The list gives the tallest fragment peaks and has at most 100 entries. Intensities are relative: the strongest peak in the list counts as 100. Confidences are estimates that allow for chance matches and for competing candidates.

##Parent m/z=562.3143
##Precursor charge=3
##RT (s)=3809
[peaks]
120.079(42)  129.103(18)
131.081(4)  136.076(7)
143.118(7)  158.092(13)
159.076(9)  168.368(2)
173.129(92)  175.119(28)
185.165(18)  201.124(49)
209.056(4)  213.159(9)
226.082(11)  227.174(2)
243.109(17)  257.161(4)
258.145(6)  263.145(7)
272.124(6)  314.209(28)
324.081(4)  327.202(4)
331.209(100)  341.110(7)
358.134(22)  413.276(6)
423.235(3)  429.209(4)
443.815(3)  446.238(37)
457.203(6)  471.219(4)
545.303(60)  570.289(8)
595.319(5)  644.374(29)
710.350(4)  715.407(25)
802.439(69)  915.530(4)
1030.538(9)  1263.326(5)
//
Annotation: y1 = 175.119 | y3 = 331.209 | y4 = 446.238 | y5 = 545.303 | y6 = 644.374 | y7 = 715.407 | y8 = 802.439 | y9 = 915.530 | y10 = 1030.538 | b2 = 201.124 | b3 = 314.209 | b4 = 413.276 | y1-NH3 = 158.092 | y2-NH3 = 257.161 | y4-NH3 = 429.209 | a2 = 173.129 | int(SA-CO) = 131.081 | int(SA) = 159.076 | int(LV-CO) = 185.165 | int(LV) = 213.159 | int(IL) = 227.174 | int(NQ) = 243.109 | int(SAV) = 258.145 | int(VDG) = 272.124 | int(LVN) = 327.202 | int(NQD) = 358.134 | int(VNQD) = 457.203 | int(NQDI) = 471.219
Interpretation: SILVNQDISAVVDGVR (0.99)
Mods: none; Cleavages seen: 12 of 15; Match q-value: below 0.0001; Measured neutral mass: 1683.921 Da

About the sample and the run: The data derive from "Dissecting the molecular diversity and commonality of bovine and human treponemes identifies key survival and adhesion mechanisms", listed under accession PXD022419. Sample conditions: material: cell pellet. The proteins underwent trypsin digestion. The instrument was Q Exactive.